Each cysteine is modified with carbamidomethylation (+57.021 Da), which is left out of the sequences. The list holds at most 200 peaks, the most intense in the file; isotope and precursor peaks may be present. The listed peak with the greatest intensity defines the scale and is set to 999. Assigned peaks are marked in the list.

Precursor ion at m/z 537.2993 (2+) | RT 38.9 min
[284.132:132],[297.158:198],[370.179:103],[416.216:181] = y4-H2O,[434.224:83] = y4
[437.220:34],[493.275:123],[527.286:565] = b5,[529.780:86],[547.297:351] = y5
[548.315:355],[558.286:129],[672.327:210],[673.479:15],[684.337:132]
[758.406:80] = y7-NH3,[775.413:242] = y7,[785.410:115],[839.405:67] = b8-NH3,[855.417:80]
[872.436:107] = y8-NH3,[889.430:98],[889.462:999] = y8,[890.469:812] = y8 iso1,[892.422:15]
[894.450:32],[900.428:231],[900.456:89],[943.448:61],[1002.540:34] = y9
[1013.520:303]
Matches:
  AINDLLDTAK (0.99)
Modifications: none
Elemental formula: C46H80N12O17
Mass error: +7.1 ppm
Explained intensity: 58%
Neutral mass: 1072.584 Da

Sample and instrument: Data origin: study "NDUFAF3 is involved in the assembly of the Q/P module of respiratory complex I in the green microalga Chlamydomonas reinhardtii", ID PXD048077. The analysed material came from Chlamydomonas reinhardtii. Recorded for this sample: material: purified mitochondria; extract: immunoprecipitation eluate. Protease: trypsin. Spectra from Q Exactive.